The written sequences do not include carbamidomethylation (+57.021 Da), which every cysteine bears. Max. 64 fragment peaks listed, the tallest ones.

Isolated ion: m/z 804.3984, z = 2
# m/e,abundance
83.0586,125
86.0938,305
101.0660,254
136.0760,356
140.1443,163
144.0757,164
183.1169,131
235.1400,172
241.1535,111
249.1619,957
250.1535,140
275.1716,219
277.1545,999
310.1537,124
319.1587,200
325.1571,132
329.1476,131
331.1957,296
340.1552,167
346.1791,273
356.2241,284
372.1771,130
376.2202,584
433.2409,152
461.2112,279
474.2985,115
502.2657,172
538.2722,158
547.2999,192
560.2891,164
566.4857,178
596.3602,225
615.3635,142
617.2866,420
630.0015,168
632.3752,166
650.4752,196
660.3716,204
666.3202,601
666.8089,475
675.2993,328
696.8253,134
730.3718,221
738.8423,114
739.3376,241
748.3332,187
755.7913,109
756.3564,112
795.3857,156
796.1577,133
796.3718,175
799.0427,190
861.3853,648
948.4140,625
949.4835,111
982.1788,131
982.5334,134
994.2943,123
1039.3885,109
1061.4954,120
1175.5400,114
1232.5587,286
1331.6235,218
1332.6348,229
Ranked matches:
  IYVGNLSWDVDNGR | 99%
Calculated mass: 1606.7740 Da | Matched intensity: 54% | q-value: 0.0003 | Protein: 31 kDa ribonucleoprotein (L484_018949, W9RV57) | Position in protein: 237-250
Annotation:
| m/z | ion |
|---|---|
| 346.1791 | y3 |
| 461.2112 | y4 |
| 560.2891 | y5 |
| 675.2993 | y6 |
| 861.3853 | y7 |
| 948.4140 | y8 |
| 1061.4954 | y9 |
| 1175.5400 | y10 |
| 1232.5587 | y11 |
| 1331.6235 | y12 |
| 666.3202 | y12^2+ |
| 277.1545 | b2 |
| 376.2202 | b3 |
| 433.2409 | b4 |
| 660.3716 | b6 |
| 738.8423 | y13-H2O^2+ |
| 739.3376 | y13-NH3^2+ |
| 730.3718 | b7-NH3 |
| 249.1619 | a2 |
| 632.3752 | a6 |
| 795.3857 | precursor-H2O^2+ |
| 86.0938 | imm(L/I) |
| 136.0760 | imm(Y) |
| 1332.6348 | y12 13C |

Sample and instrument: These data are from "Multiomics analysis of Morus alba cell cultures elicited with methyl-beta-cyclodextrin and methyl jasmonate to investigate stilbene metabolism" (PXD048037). Species of origin: Morus alba. Recorded for this sample: material: suspension culture cells; extract: total protein, phenol extraction, tryptic digest; time: 24 h. Protein digestion was performed with trypsin. Run on 6550 iFunnel Q-TOF LC/MS, fragmented with CID.